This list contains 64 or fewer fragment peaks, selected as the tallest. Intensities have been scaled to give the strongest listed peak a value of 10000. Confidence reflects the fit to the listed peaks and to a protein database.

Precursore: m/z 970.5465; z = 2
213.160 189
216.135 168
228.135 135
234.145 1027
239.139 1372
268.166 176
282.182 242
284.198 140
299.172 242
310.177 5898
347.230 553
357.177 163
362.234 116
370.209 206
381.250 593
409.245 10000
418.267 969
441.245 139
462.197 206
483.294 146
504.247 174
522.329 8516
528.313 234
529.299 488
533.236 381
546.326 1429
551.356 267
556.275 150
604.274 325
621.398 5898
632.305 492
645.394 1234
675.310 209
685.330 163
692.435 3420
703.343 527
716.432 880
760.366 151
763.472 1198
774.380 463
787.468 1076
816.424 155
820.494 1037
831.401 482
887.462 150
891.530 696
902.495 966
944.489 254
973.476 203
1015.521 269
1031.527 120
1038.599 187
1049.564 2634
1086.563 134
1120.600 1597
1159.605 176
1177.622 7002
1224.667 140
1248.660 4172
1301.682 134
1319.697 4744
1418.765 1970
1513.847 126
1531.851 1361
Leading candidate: (fo)-LPAVLVAAGAFDAAVQALSK - 0.90
Modifications: formylation on the N-terminus
Calculated monoisotopic mass: 1939.0779 Da
Explained intensity: 93%
Bonds covered: 17 of 19
Protein: Coatomer subunit alpha (COP1, P53622)
Protein positions: 910-929
Taxon: Saccharomyces cerevisiae
Neutral mass: 1939.078 Da
Order not shown by the fragments: L1-P2, S19-K20
Fragment annotation:
mz,ion
213.160,VL internal
216.135,y2-H2O+
228.135,VQ internal
234.145,y2+
239.139,b2+
268.166,PAV internal
282.182,a3+
284.198,AVL internal
299.172,AVQ internal
310.177,b3+
347.230,y3+
357.177,DAAV internal
370.209,AAVQ internal
381.250,a4+
409.245,b4+
418.267,y4+
522.329,b5+
528.313,y5-H2O+
529.299,y5-NH3+
546.326,y5+
551.356,PAVLVA internal
621.398,b6+
645.394,y6+
692.435,b7+
716.432,y7+
763.472,b8+
787.468,y8+
820.494,b9+
891.530,b10+
902.495,y9+
1038.599,b11+
1049.564,y10+
1120.600,y11+
1159.605,y12-H2O+
1177.622,y12+
1224.667,b13+
1248.660,y13+
1301.682,y14-H2O+
1319.697,y14+
1418.765,y15+
1513.847,y16-H2O+
1531.851,y16+

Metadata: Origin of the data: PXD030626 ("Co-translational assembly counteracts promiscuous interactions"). The sample was taken from Saccharomyces cerevisiae. The sample: material: affinity pull-down eluate. The peptides come from proteins digested with trypsin. The mass spectrometer used for acquisition was Orbitrap Fusion Lumos. Fragment m/z values are singly charged equivalents where a charge could be assigned, and as recorded otherwise.